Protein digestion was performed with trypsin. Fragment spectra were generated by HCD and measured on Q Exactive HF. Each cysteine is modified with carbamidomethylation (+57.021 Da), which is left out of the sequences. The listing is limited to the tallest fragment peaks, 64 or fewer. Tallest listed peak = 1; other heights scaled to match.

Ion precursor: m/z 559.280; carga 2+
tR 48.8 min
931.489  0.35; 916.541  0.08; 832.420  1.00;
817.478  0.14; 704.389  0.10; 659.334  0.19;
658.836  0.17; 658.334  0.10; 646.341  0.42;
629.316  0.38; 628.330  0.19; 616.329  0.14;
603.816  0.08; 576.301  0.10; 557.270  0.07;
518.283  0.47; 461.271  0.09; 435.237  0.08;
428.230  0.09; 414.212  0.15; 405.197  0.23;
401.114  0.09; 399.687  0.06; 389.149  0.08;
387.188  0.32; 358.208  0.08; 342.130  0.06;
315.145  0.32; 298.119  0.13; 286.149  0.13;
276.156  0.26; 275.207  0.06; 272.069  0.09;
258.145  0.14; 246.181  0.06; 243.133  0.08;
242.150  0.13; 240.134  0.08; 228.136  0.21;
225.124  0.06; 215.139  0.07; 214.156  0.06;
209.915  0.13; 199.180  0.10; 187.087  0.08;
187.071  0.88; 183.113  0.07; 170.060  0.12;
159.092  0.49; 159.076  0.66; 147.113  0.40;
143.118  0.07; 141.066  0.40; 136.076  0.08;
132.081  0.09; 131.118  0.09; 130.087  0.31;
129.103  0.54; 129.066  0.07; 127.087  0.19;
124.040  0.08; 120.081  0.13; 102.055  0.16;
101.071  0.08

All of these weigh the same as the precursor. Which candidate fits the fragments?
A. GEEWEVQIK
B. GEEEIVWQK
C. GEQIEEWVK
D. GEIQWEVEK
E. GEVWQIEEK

Choice E, GEVWQIEEK. Matched ions (b and y): 3 for A, 3 for B, 4 for C, 4 for D and 8 for E.

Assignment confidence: confident
Assignments: Imm-Q at 101.071 | Imm-E at 102.055 | y1-H2O at 129.103 | y1-NH3 at 130.087 | y1 at 147.113 | a2 at 159.076 | Imm-W at 159.092 | b2 at 187.071 | int(QI-CO) at 214.156 | int(IE-CO) at 215.139 | int(IE-H2O) at 225.124 | int(QI) at 242.150 | int(IE) at 243.133 | a3 at 258.145 | y2 at 276.156 | int(WQ) at 315.145 | y3-H2O at 387.188 | y3 at 405.197 | int(VWQ) at 414.212 | int(WQI) at 428.230 | y4 at 518.283 | int(WQIE) at 557.270 | y5-H2O at 628.330 | y5-NH3 at 629.316 | y5 at 646.341 | y6 at 832.420 | y7 at 931.489
Another precursor seems to contribute: GGIIQCEVLKDNTVK [z=3] - b3 at 228.136 | y2 at 246.181 | y4 at 461.271 | y5 at 576.301 | y6 at 704.389 | y7 at 817.478 | y8 at 916.541